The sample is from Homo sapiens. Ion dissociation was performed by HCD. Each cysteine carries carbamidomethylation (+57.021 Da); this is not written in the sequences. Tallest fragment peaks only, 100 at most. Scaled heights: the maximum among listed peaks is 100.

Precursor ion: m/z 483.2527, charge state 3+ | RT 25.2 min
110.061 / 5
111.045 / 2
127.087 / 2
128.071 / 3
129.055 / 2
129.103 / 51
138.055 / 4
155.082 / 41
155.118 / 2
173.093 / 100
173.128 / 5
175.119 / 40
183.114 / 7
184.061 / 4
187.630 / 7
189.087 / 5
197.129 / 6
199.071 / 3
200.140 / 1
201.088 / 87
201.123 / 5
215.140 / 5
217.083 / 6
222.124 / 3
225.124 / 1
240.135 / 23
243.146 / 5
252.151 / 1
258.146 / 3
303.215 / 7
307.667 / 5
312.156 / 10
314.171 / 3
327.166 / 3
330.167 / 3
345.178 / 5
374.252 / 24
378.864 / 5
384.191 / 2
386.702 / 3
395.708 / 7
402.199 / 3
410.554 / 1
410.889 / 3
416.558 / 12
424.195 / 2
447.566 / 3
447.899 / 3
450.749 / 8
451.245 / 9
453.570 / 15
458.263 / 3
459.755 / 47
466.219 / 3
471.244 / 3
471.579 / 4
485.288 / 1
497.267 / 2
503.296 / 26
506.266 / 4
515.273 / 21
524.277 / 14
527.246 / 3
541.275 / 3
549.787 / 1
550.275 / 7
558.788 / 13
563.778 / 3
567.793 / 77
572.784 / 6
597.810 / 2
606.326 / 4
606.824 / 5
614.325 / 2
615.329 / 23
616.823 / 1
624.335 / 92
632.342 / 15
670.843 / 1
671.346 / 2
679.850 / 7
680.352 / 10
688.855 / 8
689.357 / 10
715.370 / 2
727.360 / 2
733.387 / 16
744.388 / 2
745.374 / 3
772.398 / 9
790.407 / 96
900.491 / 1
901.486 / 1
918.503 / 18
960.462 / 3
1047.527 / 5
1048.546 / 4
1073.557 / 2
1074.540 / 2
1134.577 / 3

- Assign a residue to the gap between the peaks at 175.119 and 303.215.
  For a gap of 128.096, the match is lysine (K), with residue mass 128.095.

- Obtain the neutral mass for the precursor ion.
  Mass (neutral) 1446.736 Da, computed as (m/z − 1.00728) × 3.

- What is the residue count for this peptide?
  13 residues in total.

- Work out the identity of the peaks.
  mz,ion
173.093,a2
173.128,LS-CO internal
175.119,y1
183.114,LS-H2O internal
187.630,y3++
189.087,SE-CO internal
199.071,SE-H2O internal
200.140,AK internal
201.088,b2
201.123,LS internal
217.083,SE internal
240.135,EK-H2O internal
243.146,y4-H2O++
252.151,y4++
258.146,EK internal
303.215,y2
307.667,y5-H2O++
312.156,ELS-H2O internal
314.171,b3
327.166,SEK-H2O internal
330.167,ELS internal
345.178,SEK internal
374.252,y3
378.864,y10+++
386.702,y7-H2O++
395.708,y7++
402.199,SEKG internal
416.558,y11+++
450.749,y8-H2O++
451.245,y8-NH3++
458.263,LSEK internal
459.755,y8++
485.288,y4-H2O
503.296,y4
515.273,y9-H2O++
524.277,y9++
558.788,y10-H2O++
567.793,y10++
614.325,y5-H2O
615.329,y11-H2O++
624.335,y11++
632.342,y5
679.850,y12-H2O++
680.352,y12-H2O++ M+1
688.855,y12++
689.357,y12++ M+1
715.370,b7
733.387,y6
772.398,y7-H2O
790.407,y7
900.491,y8-H2O
918.503,y8
1134.577,y10

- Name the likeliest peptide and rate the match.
  AELSEKGTEEAKR
Estimated probability: 99%
Competing matches: n/a